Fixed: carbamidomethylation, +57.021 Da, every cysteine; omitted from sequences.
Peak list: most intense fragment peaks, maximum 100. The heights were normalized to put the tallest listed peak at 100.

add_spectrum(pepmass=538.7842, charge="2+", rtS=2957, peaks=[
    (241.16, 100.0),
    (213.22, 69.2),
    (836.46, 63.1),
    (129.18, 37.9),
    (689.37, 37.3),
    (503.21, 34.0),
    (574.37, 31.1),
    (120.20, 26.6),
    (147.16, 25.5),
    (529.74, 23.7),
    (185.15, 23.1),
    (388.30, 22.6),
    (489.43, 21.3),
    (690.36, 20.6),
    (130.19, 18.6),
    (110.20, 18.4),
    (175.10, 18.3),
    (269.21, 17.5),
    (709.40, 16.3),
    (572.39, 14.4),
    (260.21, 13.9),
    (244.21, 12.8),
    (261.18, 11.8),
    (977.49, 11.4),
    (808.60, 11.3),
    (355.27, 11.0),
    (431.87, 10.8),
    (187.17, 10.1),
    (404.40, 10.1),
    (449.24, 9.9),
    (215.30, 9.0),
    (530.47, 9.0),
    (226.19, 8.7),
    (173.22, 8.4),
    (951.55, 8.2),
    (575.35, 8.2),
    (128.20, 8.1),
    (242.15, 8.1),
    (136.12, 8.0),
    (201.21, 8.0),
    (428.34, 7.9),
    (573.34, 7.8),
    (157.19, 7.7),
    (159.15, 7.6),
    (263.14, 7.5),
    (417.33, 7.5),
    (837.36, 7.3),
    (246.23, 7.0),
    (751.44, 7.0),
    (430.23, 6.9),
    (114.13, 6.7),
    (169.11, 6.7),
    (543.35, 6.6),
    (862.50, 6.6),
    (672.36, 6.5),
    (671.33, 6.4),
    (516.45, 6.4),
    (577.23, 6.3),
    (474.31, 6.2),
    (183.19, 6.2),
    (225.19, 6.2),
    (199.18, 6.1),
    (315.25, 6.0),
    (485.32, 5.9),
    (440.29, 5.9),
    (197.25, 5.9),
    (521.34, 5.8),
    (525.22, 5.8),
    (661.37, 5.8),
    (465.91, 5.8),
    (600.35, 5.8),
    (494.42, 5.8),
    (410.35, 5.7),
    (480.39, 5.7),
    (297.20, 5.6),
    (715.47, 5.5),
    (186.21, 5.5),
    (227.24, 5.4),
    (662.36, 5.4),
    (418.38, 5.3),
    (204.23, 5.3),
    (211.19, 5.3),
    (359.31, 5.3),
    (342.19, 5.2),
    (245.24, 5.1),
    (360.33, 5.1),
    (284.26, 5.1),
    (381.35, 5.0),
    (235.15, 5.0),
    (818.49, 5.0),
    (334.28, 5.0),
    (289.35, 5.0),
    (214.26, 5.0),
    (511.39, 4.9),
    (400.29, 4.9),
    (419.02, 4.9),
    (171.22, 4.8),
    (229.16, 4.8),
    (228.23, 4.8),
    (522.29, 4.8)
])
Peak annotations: no assignments
Hits: no confident match

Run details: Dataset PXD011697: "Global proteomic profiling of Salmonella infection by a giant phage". The analysed material came from Salmonella phage SPN3US. Proteins were digested with trypsin. MS used: Orbitrap Fusion Lumos. Fragments were measured at unit resolution, so match them within 0.5 m/z.